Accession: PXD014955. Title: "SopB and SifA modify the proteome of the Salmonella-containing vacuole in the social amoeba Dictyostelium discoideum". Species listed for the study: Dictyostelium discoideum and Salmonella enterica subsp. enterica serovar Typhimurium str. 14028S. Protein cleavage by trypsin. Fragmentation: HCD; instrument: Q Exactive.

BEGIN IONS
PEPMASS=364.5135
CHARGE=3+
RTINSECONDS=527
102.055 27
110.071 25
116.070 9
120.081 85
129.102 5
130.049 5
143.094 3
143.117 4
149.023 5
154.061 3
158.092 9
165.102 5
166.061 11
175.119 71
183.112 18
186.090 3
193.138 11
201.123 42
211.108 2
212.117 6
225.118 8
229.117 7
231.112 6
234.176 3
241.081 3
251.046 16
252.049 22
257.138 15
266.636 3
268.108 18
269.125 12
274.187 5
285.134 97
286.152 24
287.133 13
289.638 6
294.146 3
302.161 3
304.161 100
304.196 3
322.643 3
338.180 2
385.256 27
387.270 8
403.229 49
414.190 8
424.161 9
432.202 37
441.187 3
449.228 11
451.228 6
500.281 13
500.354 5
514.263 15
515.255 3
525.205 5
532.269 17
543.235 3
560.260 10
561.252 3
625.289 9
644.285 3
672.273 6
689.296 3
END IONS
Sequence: FHFQEVER [firm, 99%]
Formula: C50H70N14O14 | Calculated monoisotopic mass: 1090.5196 Da | Precursor mass error: -0.8 ppm | Source protein: Vacuolar proton translocating ATPase 100 kDa subunit (vatM, Q54E04) | Organism: Dictyostelium discoideum | Observed mass: 1090.519 Da
Peak labels: 175.12: y1 | 304.16: y2 | 403.23: y3 | 532.27: y4 | 266.64: y4++ | 285.13: b2 | 432.20: b3 | 560.26: b4 | 689.30: b5 | 158.09: y1-NH3 | 286.15: y2-H2O | 287.13: y2-NH3 | 514.26: y4-H2O | 414.19: b3-H2O | 543.24: b4-NH3 | 672.27: b5-NH3 | 257.14: a2 | 201.12: internal-EV-CO | 211.11: internal-EV-H2O | 229.12: internal-EV | 102.06: Imm-E | 110.07: Imm-H | 120.08: Imm-F